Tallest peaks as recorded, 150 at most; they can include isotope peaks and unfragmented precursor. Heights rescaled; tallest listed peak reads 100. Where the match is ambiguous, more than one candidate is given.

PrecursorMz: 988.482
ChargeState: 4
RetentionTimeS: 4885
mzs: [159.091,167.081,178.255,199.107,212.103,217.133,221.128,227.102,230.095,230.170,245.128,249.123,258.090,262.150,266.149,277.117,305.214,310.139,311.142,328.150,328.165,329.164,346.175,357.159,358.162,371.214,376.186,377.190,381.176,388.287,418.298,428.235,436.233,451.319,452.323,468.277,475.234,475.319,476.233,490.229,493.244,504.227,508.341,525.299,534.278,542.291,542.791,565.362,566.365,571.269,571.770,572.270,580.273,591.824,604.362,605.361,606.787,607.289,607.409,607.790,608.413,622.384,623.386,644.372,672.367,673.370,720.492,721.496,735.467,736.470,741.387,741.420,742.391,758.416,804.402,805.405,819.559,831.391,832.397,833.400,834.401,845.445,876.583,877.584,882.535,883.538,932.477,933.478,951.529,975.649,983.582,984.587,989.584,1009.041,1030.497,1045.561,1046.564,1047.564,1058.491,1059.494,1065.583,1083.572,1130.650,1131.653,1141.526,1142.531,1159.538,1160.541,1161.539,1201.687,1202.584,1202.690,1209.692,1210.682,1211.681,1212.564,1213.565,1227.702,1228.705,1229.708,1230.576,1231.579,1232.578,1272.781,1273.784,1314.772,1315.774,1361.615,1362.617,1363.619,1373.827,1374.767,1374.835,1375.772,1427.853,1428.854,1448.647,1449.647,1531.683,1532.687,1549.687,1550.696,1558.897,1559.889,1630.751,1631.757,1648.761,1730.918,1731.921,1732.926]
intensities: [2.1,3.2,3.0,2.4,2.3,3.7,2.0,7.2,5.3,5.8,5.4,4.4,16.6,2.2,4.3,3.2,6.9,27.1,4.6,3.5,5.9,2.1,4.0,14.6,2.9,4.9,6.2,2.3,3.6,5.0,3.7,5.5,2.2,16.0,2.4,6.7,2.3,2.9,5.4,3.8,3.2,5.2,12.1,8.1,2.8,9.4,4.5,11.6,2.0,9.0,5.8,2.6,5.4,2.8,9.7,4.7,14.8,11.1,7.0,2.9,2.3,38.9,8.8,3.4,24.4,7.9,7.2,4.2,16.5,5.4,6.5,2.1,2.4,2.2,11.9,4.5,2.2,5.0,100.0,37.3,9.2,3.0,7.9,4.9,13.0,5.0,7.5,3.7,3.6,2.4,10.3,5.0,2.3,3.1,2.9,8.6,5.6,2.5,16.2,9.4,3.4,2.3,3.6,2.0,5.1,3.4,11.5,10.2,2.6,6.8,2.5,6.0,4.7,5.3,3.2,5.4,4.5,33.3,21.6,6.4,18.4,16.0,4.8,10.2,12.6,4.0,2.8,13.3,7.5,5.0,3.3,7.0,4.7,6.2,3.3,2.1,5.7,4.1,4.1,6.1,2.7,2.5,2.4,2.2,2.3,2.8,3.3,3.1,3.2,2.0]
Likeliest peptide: (+304.21)-YGFC(+57.02)PETAMSTVGGNSEGAPC(+57.02)VFPFTFLGNK(+304.21)
Chance of being right: 99%
PTMs: a TMTpro tag on the N-terminus, carbamidomethylation on C4, carbamidomethylation on C21 and a TMTpro tag on K31 | Monoisotopic mass: 3949.8974 Da | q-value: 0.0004 | Organism: Homo sapiens | Neutral mass: 3949.899 Da | Order not fixed by the main ion series: P5-E6, G13-A19, P20-V22
Matched peaks: int PE-CO = 199.107; int FP-CO = 217.133; int FT-CO = 221.128; int PE = 227.102; int C(+57.02)P-CO = 230.095; int FP = 245.128; int FT = 249.123; int C(+57.02)P = 258.090; whole tag = 305.214; int PET-H2O = 310.139; int PET-H2O isotope = 311.142; int PET = 328.150; int PFT-H2O = 328.165; int PFT = 346.175; int PC(+57.02)V = 357.159; int PC(+57.02)V isotope = 358.162; y(1)+ = 451.319; y(1)+ isotope = 452.323; b(1)+ = 468.277; int FPFT = 493.244; int PC(+57.02)VF = 504.227; b(2)+ = 525.299; y(2)+ = 565.362; y(2)+ isotope = 566.365; y(3)+ = 622.384; y(3)+ isotope = 623.386; a(3)+ = 644.372; b(3)+ = 672.367; b(3)+ isotope = 673.370; y(4)+ = 735.467; y(4)+ isotope = 736.470; a(4)+ = 804.402; a(4)+ isotope = 805.405; b(4)+ = 832.397; b(4)+ isotope = 833.400; b(4)+ 2nd isotope = 834.401; y(5)+ = 882.535; y(5)+ isotope = 883.538; y(6)+ = 983.582; y(6)+ isotope = 984.587; a(6)+ = 1030.497; b(6)+ = 1058.491; b(6)+ isotope = 1059.494; y(7)+ = 1130.650; y(7)+ isotope = 1131.653; b(7)-H2O+ = 1141.526; b(7)-H2O+ isotope = 1142.531; b(7)+ = 1159.538; b(7)+ isotope = 1160.541; b(7)+ 2nd isotope = 1161.539; a(8)+ = 1202.584; y(8)-H2O+ = 1209.692; y(8)-NH3+ = 1210.682; y(8)-NH3+ isotope = 1211.681; b(8)-H2O+ = 1212.564; b(8)-H2O+ isotope = 1213.565; y(8)+ = 1227.702; y(8)+ isotope = 1228.705; y(8)+ 2nd isotope = 1229.708; b(8)+ = 1230.576; b(8)+ isotope = 1231.579; b(8)+ 2nd isotope = 1232.578; b(9)+ = 1361.615; b(9)+ isotope = 1362.617; b(9)+ 2nd isotope = 1363.619; y(9)+ = 1374.767; y(9)+ isotope = 1375.772; b(10)+ = 1448.647; b(10)+ isotope = 1449.647; b(11)-H2O+ = 1531.683; b(11)-H2O+ isotope = 1532.687; b(11)+ = 1549.687; b(11)+ isotope = 1550.696; b(12)-H2O+ = 1630.751; y(28)-NH3++ = 1631.757; b(12)+ = 1648.761; y(12)+ = 1730.918; y(12)+ isotope = 1731.921; y(12)+ 2nd isotope = 1732.926

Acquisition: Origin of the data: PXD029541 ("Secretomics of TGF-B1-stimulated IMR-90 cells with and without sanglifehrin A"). This sample is of Homo sapiens origin. The peptides come from proteins digested with trypsin.